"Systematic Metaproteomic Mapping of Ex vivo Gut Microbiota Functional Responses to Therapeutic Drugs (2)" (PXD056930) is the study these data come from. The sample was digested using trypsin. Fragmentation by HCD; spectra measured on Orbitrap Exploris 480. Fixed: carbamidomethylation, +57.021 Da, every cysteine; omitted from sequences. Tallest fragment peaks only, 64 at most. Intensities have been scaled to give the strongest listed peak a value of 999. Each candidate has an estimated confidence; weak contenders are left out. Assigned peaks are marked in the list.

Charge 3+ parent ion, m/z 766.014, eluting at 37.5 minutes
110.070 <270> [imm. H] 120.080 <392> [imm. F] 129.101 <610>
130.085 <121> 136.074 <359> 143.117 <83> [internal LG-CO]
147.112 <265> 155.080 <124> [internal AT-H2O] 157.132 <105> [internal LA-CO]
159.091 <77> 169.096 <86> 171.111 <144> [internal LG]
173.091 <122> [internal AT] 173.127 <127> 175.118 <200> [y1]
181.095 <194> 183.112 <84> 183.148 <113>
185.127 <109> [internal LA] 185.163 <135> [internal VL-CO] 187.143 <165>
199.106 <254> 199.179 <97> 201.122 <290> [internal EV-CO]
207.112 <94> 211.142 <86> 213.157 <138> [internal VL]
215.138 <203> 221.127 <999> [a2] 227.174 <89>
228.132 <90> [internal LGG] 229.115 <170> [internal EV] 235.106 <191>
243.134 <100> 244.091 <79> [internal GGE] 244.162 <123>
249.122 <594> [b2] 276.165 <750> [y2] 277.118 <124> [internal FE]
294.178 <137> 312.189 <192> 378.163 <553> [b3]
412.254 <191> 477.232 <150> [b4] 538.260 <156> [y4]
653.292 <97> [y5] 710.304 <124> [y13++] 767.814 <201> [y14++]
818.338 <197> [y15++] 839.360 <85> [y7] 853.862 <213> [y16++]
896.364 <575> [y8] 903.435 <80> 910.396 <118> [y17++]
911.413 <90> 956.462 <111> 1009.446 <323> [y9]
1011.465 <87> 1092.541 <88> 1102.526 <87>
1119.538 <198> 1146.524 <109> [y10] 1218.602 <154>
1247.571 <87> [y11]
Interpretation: TFEVLATN[Deamidated]GDTHLGGEDFDTR
Certainty: secure
PTMs: deamidation on N8 | Calculated mass: 2295.0291 Da | Cleavages seen: 16 of 20 | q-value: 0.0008 | Observed mass: 2295.020 Da | Order not fixed by the main ion series: T1-F2, G9-D10, G15-E16, F18-D19